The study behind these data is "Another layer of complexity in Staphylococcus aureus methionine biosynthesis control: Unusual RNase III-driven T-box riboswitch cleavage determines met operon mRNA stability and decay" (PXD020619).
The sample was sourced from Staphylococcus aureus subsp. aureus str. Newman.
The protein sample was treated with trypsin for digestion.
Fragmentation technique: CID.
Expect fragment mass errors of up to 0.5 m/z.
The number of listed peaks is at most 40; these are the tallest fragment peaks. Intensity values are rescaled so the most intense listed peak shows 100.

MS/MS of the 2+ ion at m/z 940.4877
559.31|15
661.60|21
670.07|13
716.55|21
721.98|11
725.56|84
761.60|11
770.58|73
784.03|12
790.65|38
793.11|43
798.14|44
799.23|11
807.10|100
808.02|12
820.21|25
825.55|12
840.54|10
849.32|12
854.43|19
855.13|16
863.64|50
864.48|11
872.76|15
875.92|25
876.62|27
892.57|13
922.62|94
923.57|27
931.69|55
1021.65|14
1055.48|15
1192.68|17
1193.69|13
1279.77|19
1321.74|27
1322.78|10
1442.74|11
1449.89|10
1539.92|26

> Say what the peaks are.
559.31 y(4), 825.55 y(6), 875.92 y(14)++, 892.57 b(8), 1055.48 b(9), 1192.68 b(10), 1321.74 b(11), 661.60 b(11)++, 1449.89 b(12), 725.56 b(12)++, 807.10 b(13)++, 863.64 b(14)++, 931.69 parent-H2O++, 1193.69 b(10) 13C, 1322.78 b(11) 13C

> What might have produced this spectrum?
EGLPLR(+10.01)SEYHEQYLK(+8.01)
Match probability: 99%

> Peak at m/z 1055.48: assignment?
The peak at m/z 1055.48 is the ion b(9), which here means the first 9 residues (EGLPLRSEY), charge 1+.

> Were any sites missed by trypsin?
No.

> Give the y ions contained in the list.
y4, y6 and y14.

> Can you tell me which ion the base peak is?
The peak at m/z 807.10 is b(13)++: the first 13 residues (EGLPLRSEYHEQY), charge 2+.